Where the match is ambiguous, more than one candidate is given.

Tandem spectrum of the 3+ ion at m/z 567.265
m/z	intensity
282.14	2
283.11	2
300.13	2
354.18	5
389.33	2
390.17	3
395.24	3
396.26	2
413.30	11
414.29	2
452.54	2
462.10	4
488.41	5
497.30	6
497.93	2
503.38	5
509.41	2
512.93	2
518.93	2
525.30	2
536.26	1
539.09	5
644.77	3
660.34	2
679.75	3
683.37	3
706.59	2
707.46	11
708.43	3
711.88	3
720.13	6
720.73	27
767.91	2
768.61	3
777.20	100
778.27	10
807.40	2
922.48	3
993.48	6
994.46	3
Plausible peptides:
#1 KEEGDTFDAFGNKIE (0.99)
Monoisotopic mass: 1698.7737 Da
Bonds covered: 8 of 14
From protein: Elongation factor 3 (tef3, O94489)
Protein positions: 998-1012
Organism: Schizosaccharomyces pombe
Observed mass: 1698.773 Da
Residues whose order the peaks leave open: K1-T6, F10-G11
Peak annotations:
777.20: b14++
720.73: b13++
707.46: y6
497.30: b9++
993.48: b9
503.38: y4
488.41: b9-H2O++
395.24: b7-H2O++
708.43: y6 isotope
922.48: b8
994.46: b9 isotope
660.34: b6
767.91: b14-H2O++
807.40: b7
389.33: y3

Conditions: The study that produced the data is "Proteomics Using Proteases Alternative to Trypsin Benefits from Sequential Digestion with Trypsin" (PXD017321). The specimen is from Schizosaccharomyces pombe OY26. Experimental condition: strain: oy26; material: whole cell lysate; extract: in-gel digest with GluC. Cleaved with Glu-C. MS instrument: LTQ Orbitrap Elite | fragmentation: CID. Expect fragment mass errors of up to 0.5 m/z.